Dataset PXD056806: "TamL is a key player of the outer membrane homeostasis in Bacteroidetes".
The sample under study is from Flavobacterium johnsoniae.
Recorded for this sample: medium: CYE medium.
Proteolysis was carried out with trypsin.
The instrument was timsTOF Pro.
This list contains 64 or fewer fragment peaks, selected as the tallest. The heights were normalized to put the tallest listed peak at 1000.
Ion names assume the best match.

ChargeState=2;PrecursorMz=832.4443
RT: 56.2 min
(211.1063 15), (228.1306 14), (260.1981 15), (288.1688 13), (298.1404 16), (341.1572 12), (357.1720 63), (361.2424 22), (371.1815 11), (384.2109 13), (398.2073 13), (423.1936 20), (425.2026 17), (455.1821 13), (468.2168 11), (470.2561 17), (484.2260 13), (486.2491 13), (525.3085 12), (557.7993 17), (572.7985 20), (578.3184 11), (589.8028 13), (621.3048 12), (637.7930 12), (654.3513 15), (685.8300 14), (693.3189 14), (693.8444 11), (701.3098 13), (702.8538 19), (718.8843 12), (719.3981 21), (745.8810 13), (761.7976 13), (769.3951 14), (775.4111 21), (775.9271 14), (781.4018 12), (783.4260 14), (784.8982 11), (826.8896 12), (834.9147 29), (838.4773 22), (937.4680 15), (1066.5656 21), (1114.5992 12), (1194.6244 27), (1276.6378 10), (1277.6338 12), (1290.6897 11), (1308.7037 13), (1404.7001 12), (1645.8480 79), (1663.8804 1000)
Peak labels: 260.1981: y2; 361.2424: y3; 838.4773: y6; 1066.5656: y8; 1194.6244: y9; 654.3513: y10++; 718.8843: y11++; 775.4111: y12++; 228.1306: b2; 357.1720: b3; 470.2561: b4; 1404.7001: b11; 702.8538: b11++; 1290.6897: y10-NH3; 211.1063: b2-NH3; 937.4680: b8-NH3; 693.8444: b11-H2O++; 1663.8804: parent
Peptide: NLELQNNKWYTIK
Match confidence: 0.99
Modifications: none; Molecular formula: C76H118N20O22; Mass error: +0.7 ppm; Explained intensity: 70%; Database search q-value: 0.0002; Protein match: 3-keto-alpha-glucoside-1,2-lyase/3-keto-2-hydroxy-glucal hydratase domain-containing protein (SAMN05444388_10431, A0A1M5M393); Location: 140-152; Observed mass: 1662.874 Da; Residues whose order the peaks leave open: K8-Y10, I12-K13